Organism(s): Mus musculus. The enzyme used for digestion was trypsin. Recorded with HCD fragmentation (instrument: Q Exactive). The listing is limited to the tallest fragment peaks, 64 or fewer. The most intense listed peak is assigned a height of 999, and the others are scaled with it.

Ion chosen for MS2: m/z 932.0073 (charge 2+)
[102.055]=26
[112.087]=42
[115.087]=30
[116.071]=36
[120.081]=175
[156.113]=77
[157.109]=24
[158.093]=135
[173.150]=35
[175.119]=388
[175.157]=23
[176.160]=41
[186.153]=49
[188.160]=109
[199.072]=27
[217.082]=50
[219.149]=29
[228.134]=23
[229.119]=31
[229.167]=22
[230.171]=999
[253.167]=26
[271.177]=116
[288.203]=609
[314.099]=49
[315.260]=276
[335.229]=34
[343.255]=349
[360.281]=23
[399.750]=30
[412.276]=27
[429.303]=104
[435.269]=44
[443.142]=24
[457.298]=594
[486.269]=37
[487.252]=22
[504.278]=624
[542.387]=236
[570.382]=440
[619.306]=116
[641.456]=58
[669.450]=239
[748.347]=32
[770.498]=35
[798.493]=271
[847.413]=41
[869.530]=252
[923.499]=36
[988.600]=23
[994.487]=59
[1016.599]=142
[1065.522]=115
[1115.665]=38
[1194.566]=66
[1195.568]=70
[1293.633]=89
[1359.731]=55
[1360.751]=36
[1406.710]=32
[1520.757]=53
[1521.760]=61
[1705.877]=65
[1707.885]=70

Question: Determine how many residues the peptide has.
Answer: A total of 14 residues.

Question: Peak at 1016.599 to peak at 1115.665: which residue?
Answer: With a residue mass of 99.068, valine (V) matches the gap of 99.066.

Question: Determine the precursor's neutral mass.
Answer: 1862.000 Da = 2 × (m/z − 1.00728).

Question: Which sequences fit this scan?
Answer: (+229.16)-LNLVEAFVEDSELR
How sure: almost certain, 99%

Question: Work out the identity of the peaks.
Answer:
E immonium: 102.055
R-NH3 immonium: 112.087
F immonium: 120.081
y1-H2O: 157.109
y1-NH3: 158.093
y1: 175.119
internal SE-H2O: 199.072
internal SE: 217.082
internal NL: 228.134
internal VE: 229.119
intact tag: 230.171
y2-NH3: 271.177
y2: 288.203
a1: 315.260
b1: 343.255
a2: 429.303
b2: 457.298
y4-H2O: 486.269
y4-NH3: 487.252
y4: 504.278
a3: 542.387
b3: 570.382
y5: 619.306
a4: 641.456
b4: 669.450
y6: 748.347
a5: 770.498
b5: 798.493
y7: 847.413
b6: 869.530
parent-NH3^2: 923.499
a7: 988.600
y8: 994.487
b7: 1016.599
y9: 1065.522
b8: 1115.665
y10: 1194.566
y10 13C: 1195.568
y11: 1293.633
b10: 1359.731
y12: 1406.710
y13: 1520.757
y13 13C: 1521.760

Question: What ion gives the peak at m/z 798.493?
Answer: The ion b5 gives the peak at m/z 798.493; it corresponds to the first 5 residues (LNLVE), charge 1+.

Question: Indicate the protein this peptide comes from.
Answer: DNA mismatch repair protein Msh2 (Msh2, P43247), residues 360 to 373.